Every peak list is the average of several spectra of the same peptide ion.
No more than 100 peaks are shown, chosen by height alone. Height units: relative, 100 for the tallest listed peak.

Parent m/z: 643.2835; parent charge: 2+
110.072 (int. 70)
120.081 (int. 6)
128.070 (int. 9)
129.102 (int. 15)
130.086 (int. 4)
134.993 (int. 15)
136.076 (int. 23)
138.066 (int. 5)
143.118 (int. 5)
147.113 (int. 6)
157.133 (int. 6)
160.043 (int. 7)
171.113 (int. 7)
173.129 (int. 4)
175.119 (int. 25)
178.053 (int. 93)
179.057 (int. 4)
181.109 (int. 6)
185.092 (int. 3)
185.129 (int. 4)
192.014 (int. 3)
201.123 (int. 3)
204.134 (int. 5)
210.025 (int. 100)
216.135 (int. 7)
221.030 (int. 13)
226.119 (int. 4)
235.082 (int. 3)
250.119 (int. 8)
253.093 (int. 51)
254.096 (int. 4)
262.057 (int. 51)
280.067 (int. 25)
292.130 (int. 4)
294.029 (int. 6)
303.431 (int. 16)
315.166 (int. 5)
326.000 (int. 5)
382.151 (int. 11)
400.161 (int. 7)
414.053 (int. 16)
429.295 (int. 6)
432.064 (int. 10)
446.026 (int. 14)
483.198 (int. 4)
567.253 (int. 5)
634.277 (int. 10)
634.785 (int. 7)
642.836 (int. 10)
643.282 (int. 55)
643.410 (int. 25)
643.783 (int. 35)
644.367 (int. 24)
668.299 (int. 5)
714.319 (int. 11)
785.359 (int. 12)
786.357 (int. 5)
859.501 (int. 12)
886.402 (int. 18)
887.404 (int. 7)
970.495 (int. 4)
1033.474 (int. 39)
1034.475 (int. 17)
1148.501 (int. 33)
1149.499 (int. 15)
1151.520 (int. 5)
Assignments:
110.072: H immonium
120.081: F immonium
136.076: Y immonium
175.119: y1
235.082: b2-18
253.093: b2
254.096: b2 iso1
292.130: internal AGY
382.151: b3-18
400.161: b3
483.198: b4-18
634.277: prec-18^2
634.785: prec-18^2 iso1
643.282: prec^2
643.783: prec^2 iso1
714.319: y6
785.359: y7
786.357: y7 iso1
886.402: y8
887.404: y8 iso1
1033.474: y9
1034.475: y9 iso1
1148.501: y10
1149.499: y10 iso1
Candidate peptides:
1. HDFTAGYGFDR (prob. 99%)
Mods: none
Chemical formula: C58H76N16O18
Bond coverage: 6 of 10
From protein: Colicin I receptor (cirA, P17315)
Location: 249-259
Taxon: Escherichia coli

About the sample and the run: Sample: Escherichia coli. Note that fragmentation was by HCD.